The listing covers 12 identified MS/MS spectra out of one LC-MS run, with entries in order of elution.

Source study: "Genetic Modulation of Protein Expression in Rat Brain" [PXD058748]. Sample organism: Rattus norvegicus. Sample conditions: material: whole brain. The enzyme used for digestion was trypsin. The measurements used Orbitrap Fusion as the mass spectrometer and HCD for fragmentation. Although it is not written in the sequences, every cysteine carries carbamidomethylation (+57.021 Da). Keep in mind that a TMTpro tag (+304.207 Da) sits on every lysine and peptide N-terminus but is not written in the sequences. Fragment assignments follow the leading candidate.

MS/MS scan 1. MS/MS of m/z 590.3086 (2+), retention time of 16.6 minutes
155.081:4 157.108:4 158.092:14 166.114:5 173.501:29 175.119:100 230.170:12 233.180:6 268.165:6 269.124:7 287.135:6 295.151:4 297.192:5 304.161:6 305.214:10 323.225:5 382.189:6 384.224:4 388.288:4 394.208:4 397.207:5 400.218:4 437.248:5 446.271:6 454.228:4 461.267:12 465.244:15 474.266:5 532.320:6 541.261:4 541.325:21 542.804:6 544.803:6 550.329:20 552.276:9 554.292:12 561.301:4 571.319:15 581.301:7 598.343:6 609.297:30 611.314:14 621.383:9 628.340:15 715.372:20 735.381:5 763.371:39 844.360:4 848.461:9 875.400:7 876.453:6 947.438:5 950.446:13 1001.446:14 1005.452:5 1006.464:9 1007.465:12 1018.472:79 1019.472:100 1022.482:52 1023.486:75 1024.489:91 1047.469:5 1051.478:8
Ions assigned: 175.12 (y1), 304.16 (y2), 474.27 (y4), 571.32 (y5), 628.34 (y6), 715.37 (y7), 465.24 (b1), 552.28 (b2), 609.30 (b3), 763.37 (b5), 876.45 (b6), 157.11 (y1-H2O), 158.09 (y1-NH3), 287.14 (y2-NH3), 400.22 (y3-NH3), 554.29 (y5-NH3), 611.31 (y6-NH3), 437.25 (a1), 735.38 (a5), 848.46 (a6), 581.30 (p-H2O++), 268.17 (int PGL), 397.21 (int PGLE), 305.21 (whole tag)
Sequence: CSGPGLER
Match confidence: 99%
Explained intensity: 35% | Bonds covered: 7 of 7 | Neutral mass: 1178.603 Da

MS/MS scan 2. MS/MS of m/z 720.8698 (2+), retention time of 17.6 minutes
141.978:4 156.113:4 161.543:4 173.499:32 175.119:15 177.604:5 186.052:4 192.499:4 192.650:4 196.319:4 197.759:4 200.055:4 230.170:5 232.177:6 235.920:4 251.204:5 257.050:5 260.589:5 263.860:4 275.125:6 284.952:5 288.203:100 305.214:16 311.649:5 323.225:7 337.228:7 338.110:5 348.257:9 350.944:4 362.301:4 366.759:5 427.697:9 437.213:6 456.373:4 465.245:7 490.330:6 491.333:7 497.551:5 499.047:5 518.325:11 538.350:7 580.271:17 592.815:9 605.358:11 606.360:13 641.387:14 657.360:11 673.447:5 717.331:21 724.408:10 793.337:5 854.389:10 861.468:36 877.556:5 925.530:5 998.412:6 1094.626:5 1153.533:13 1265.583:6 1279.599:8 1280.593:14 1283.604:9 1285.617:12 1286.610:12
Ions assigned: 175.12 (y1), 288.20 (y2), 724.41 (y6), 861.47 (y7), 465.25 (b1), 580.27 (b2), 717.33 (b3), 854.39 (b4), 427.70 (b4++), 1153.53 (b7), 437.21 (int HIAD), 305.21 (whole tag)
Sequence: CDHHIADLR
Match confidence: 95%
Explained intensity: 42% | Bonds covered: 6 of 8 | Neutral mass: 1439.725 Da

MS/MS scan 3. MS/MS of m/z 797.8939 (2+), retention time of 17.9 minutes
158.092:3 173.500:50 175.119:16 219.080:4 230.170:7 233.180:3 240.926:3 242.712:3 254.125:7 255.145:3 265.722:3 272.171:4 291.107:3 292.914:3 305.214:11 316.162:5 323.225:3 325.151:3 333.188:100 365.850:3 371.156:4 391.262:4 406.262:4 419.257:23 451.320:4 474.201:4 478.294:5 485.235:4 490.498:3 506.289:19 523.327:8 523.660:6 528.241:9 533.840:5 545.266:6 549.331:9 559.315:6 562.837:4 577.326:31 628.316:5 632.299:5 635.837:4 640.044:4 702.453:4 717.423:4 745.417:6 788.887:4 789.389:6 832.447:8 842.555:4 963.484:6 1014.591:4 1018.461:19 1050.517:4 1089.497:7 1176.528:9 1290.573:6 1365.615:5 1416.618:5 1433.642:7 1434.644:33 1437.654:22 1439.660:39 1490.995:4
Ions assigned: 175.12 (y1), 333.19 (y3), 545.27 (y5), 632.30 (y6), 1018.46 (y10), 1089.50 (y11), 1176.53 (y12), 419.26 (b1), 506.29 (b2), 577.33 (b3), 745.42 (b5), 832.45 (b6), 963.48 (b7), 1050.52 (b8), 158.09 (y1-NH3), 316.16 (y3-NH3), 528.24 (y5-NH3), 559.32 (b3-H2O), 391.26 (a1), 478.29 (a2), 549.33 (a3), 717.42 (a5), 788.89 (p-H2O++), 219.08 (int SM), 371.16 (int PDGT), 474.20 (int PASMS), 305.21 (whole tag), 789.39 (p-H2O++ iso1)
Sequence: NSAPASMSPDGTR
Match confidence: 99%
Explained intensity: 55% | Bonds covered: 9 of 12 | Neutral mass: 1593.773 Da

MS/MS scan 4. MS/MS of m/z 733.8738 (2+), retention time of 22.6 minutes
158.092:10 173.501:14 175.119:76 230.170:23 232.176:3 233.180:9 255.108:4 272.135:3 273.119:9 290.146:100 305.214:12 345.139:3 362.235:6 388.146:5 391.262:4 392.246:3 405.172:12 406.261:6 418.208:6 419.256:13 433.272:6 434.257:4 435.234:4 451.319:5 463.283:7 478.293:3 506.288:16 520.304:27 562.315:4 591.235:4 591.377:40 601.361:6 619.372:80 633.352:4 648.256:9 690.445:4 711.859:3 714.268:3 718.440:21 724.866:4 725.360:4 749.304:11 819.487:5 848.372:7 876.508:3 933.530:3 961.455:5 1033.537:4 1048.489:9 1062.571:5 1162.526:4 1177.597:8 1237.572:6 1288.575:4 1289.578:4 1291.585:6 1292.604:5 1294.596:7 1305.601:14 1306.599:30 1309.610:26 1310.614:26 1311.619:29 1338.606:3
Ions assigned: 175.12 (y1), 290.15 (y2), 405.17 (y3), 591.24 (y5), 648.26 (y6), 749.30 (y7), 848.37 (y8), 961.46 (y9), 1048.49 (y10), 419.26 (b1), 506.29 (b2), 619.37 (b3), 718.44 (b4), 819.49 (b5), 876.51 (b6), 933.53 (b7), 1062.57 (b8), 1177.60 (b9), 158.09 (y1-NH3), 272.14 (y2-H2O), 273.12 (y2-NH3), 388.15 (y3-NH3), 601.36 (b3-H2O), 391.26 (a1), 478.29 (a2), 591.38 (a3), 690.45 (a4), 724.87 (p-H2O++), 725.36 (p-NH3++), 345.14 (int TGGE), 305.21 (whole tag)
Sequence: NSLVTGGEDDR
Match confidence: 99%
Explained intensity: 61% | Bonds covered: 10 of 10 | Neutral mass: 1465.733 Da

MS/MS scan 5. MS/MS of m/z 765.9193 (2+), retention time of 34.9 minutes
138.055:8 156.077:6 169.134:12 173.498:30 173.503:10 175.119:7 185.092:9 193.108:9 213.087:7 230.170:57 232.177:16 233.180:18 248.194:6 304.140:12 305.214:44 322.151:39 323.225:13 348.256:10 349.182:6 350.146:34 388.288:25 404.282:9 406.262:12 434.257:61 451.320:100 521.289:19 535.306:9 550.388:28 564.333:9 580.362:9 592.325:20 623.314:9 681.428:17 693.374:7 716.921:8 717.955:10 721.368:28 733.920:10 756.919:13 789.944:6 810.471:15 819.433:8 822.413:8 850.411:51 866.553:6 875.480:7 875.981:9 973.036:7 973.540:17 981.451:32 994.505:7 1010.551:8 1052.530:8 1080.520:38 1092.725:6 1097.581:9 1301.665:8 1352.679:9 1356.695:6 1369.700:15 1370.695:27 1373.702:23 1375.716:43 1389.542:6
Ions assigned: 451.32 (y1), 550.39 (y2), 681.43 (y3), 810.47 (y4), 1010.55 (y6), 1097.58 (y7), 434.26 (b1), 521.29 (b2), 592.33 (b3), 721.37 (b4), 850.41 (b5), 981.45 (b6), 1080.52 (b7), 406.26 (a1), 564.33 (a3), 693.37 (a4), 822.41 (a5), 1052.53 (a7), 756.92 (p-H2O++), 305.21 (whole tag)
Sequence: ESAEEMVK
Match confidence: 99%
Explained intensity: 47% | Bonds covered: 7 of 7 | Neutral mass: 1529.824 Da

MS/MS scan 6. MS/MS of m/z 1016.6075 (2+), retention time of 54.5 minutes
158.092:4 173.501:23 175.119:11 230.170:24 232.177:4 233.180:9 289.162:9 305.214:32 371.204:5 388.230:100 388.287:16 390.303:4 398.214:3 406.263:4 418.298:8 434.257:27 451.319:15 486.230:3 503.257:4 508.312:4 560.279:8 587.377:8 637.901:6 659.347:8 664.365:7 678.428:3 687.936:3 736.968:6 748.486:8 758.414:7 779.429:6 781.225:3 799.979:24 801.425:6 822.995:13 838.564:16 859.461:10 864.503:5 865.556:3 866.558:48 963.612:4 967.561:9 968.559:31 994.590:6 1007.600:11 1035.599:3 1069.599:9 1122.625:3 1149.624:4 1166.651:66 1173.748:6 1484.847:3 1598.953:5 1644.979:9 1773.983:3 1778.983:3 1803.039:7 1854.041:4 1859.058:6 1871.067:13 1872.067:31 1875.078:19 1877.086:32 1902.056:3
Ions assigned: 175.12 (y1), 289.16 (y3), 388.23 (y4), 503.26 (y5), 560.28 (y6), 659.35 (y7), 758.41 (y8), 859.46 (y9), 1069.60 (y11), 1166.65 (y12), 1598.95 (y13), 799.98 (y13++), 434.26 (b1), 866.56 (b2), 963.61 (b3), 1173.75 (b5), 736.97 (b8++), 1644.98 (b10), 823.00 (b10++), 158.09 (y1-NH3), 371.20 (y4-NH3), 486.23 (y5-NH3), 1149.62 (y12-NH3), 678.43 (b7-H2O++), 406.26 (a1), 838.56 (a2), 1007.60 (p-H2O++), 508.31 (int PPITV), 305.21 (whole tag)
Sequence: EKPPITVVGDVGGR
Match confidence: 99%
Explained intensity: 57% | Bonds covered: 11 of 13 | Neutral mass: 2031.200 Da

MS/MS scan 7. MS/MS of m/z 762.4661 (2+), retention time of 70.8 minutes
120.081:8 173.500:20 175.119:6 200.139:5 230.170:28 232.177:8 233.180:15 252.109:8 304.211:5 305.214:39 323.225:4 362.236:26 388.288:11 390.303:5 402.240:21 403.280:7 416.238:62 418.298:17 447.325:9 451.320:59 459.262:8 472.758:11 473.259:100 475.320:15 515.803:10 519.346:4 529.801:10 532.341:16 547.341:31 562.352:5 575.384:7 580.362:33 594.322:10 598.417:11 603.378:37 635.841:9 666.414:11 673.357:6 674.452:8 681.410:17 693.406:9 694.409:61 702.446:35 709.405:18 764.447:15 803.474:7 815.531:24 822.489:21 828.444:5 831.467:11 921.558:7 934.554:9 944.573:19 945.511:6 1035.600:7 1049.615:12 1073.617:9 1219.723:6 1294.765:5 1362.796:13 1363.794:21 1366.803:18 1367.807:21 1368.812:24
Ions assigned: 451.32 (y1), 580.36 (y2), 709.41 (y3), 822.49 (y4), 921.56 (y5), 1049.62 (y7), 362.24 (b1), 475.32 (b2), 532.34 (b3), 603.38 (b4), 702.45 (b5), 815.53 (b6), 944.57 (b7), 1073.62 (b8), 562.35 (y2-H2O), 447.33 (a2), 575.38 (a4), 674.45 (a5), 305.21 (whole tag)
Sequence: GLGAVLEEK
Match confidence: 99%
Explained intensity: 36% | Bonds covered: 8 of 8 | Neutral mass: 1522.918 Da
Probable co-eluting peptide: LEFHNIETGIM(ox)TEK (3+, m/z 762.75): 547.34 (b2), 681.41 (y3), 694.41 (b3), 828.44 (y4), 831.47 (b4), 945.51 (b5)

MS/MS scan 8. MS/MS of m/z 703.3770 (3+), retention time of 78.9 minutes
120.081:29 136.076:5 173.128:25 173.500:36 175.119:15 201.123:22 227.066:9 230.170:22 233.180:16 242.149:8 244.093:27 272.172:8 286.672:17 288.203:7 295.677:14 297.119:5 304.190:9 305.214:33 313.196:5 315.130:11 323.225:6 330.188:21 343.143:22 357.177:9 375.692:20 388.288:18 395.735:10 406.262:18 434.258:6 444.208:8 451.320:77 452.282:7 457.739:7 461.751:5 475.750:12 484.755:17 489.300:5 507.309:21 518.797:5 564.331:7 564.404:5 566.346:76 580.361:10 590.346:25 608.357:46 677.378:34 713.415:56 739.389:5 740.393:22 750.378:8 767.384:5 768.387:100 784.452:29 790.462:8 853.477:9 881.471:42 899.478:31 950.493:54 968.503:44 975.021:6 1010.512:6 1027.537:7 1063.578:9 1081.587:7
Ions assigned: 451.32 (y1), 566.35 (y2), 713.42 (y3), 784.45 (y4), 899.48 (y5), 1027.54 (y6), 406.26 (b1), 507.31 (b2), 608.36 (b3), 768.39 (b4), 881.47 (b5), 968.50 (b6), 1081.59 (b7), 1010.51 (y6-NH3), 489.30 (b2-H2O), 590.35 (b3-H2O), 750.38 (b4-H2O), 950.49 (b6-H2O), 1063.58 (b7-H2O), 580.36 (a3), 740.39 (a4), 853.48 (a5), 173.13 (int IS-CO), 201.12 (int IS), 242.15 (int LQ), 244.09 (int QD), 315.13 (int QDA), 357.18 (int LQD), 444.21 (int SLQD), 120.08 (imm(F)), 305.21 (whole tag)
Sequence: TTTCISLQDAFDK
Match confidence: 99%
Explained intensity: 69% | Bonds covered: 12 of 12 | Neutral mass: 2107.109 Da

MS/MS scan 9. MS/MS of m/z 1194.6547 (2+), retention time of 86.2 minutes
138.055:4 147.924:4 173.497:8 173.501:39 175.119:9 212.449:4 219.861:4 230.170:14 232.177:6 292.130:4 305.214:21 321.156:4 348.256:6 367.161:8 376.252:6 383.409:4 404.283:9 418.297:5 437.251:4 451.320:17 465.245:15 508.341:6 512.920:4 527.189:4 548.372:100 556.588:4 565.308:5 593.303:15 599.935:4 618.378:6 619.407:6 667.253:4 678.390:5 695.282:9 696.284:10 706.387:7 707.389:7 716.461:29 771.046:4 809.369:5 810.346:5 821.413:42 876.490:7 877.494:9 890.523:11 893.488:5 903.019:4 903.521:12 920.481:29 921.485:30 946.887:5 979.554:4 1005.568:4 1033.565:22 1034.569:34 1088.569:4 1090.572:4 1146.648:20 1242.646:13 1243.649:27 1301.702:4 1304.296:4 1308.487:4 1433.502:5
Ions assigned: 451.32 (y1), 548.37 (y2), 619.41 (y3), 716.46 (y4), 876.49 (y5), 1088.57 (y7), 1242.65 (y9), 465.25 (b1), 593.30 (b2), 706.39 (b3), 821.41 (b4), 920.48 (b5), 1033.57 (b6), 1146.65 (b7), 437.25 (a1), 565.31 (a2), 678.39 (a3), 1005.57 (a6), 367.16 (int PGPD), 527.19 (int PGPDC), 305.21 (whole tag), 921.49 (b5 iso1)
Sequence: CQLDVLLPGPDCPAPK
Match confidence: 90%
Explained intensity: 55% | Bonds covered: 13 of 15 | Neutral mass: 2387.295 Da

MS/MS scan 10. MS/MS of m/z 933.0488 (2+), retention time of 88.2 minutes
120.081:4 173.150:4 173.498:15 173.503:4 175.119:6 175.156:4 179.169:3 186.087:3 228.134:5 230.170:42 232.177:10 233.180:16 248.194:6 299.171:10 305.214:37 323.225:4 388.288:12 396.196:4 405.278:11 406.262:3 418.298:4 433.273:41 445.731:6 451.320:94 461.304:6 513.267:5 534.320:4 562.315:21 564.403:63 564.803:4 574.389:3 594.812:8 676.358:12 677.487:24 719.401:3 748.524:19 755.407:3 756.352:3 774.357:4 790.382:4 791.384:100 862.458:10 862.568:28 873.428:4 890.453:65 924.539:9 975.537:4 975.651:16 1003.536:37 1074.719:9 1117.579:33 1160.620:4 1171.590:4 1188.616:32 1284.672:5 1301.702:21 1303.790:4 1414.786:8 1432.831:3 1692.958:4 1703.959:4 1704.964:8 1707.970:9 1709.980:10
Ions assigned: 451.32 (y1), 564.40 (y2), 677.49 (y3), 748.52 (y4), 862.57 (y5), 975.65 (y6), 1074.72 (y7), 1303.79 (y9), 1432.83 (y10), 433.27 (b1), 562.32 (b2), 676.36 (b3), 791.38 (b4), 890.45 (b5), 1003.54 (b6), 1117.58 (b7), 1188.62 (b8), 1301.70 (b9), 1414.79 (b10), 774.36 (b4-NH3), 873.43 (b5-NH3), 1171.59 (b8-NH3), 1284.67 (b9-NH3), 405.28 (a1), 534.32 (a2), 862.46 (a5), 975.54 (a6), 1160.62 (a8), 924.54 (p-NH3++), 186.09 (int NA), 228.13 (int IN), 299.17 (int INA), 305.21 (whole tag)
Sequence: QENDVINAILK
Match confidence: 99%
Explained intensity: 77% | Bonds covered: 10 of 10 | Neutral mass: 1864.083 Da

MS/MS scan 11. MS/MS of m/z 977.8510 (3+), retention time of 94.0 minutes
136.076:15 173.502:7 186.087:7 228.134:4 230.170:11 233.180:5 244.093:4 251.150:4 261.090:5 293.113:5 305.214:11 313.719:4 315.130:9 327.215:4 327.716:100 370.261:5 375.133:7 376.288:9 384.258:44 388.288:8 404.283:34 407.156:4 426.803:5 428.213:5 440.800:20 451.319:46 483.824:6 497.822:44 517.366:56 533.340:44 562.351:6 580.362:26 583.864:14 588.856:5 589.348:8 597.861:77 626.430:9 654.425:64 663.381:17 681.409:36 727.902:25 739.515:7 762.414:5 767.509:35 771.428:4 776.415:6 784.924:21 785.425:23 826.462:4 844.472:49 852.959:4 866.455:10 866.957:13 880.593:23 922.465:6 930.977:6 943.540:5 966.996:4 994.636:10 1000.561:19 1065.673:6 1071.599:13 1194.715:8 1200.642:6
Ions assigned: 451.32 (y1), 580.36 (y2), 681.41 (y3), 844.47 (y4), 943.54 (y5), 1000.56 (y6), 1071.60 (y7), 1200.64 (y8), 404.28 (b1), 517.37 (b2), 654.43 (b3), 327.72 (b3++), 767.51 (b4), 384.26 (b4++), 880.59 (b5), 440.80 (b5++), 994.64 (b6), 497.82 (b6++), 1065.67 (b7), 533.34 (b7++), 1194.72 (b8), 597.86 (b8++), 663.38 (b9++), 727.90 (b10++), 784.92 (b11++), 866.46 (b12++), 930.98 (b13++), 562.35 (y2-H2O), 826.46 (y4-H2O), 588.86 (b8-H2O++), 589.35 (b8-NH3++), 776.42 (b11-NH3++), 922.47 (b13-NH3++), 376.29 (a1), 626.43 (a3), 739.52 (a4), 186.09 (int NA), 228.13 (int IN), 244.09 (int EN), 251.15 (int IH), 261.09 (int EM), 293.11 (int YE), 315.13 (int NAE), 375.13 (int MEN), 407.16 (int ENY), 428.21 (int INAE), 136.08 (imm(Y)), 305.21 (whole tag), 785.43 (b11++ iso1), 866.96 (b12++ iso1)
Sequence: VIHIINAEMENYEAGVYTEK
Match confidence: 99%
Explained intensity: 92% | Bonds covered: 19 of 19 | Neutral mass: 2930.531 Da

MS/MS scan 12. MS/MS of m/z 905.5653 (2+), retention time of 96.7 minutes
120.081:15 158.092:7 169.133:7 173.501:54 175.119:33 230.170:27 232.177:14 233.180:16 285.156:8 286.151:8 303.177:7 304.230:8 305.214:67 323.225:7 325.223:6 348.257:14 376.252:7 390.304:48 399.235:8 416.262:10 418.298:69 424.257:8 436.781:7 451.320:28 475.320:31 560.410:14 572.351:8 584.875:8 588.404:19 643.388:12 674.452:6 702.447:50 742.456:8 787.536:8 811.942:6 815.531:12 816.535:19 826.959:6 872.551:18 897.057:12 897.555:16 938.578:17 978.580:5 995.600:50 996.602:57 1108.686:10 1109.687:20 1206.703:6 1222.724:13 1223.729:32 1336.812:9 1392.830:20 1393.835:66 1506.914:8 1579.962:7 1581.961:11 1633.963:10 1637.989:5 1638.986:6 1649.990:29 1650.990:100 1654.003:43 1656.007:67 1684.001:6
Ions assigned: 175.12 (y1), 303.18 (y3), 416.26 (y4), 572.35 (y6), 643.39 (y7), 742.46 (y8), 938.58 (y10), 995.60 (y11), 1108.69 (y12), 1222.72 (y13), 1392.83 (y15), 418.30 (b1), 475.32 (b2), 588.40 (b3), 702.45 (b4), 815.53 (b5), 872.55 (b6), 158.09 (y1-NH3), 286.15 (y3-NH3), 399.24 (y4-NH3), 978.58 (y11-NH3), 390.30 (a1), 560.41 (a3), 674.45 (a4), 787.54 (a5), 897.06 (p-NH3++), 285.16 (int GLN), 424.26 (int PVVAG), 305.21 (whole tag), 897.56 (p-NH3++ iso1), 996.60 (y11 iso1)
Sequence: IGLNIGPVVAGVIGAR
Match confidence: 99%
Explained intensity: 50% | Bonds covered: 12 of 15 | Neutral mass: 1809.116 Da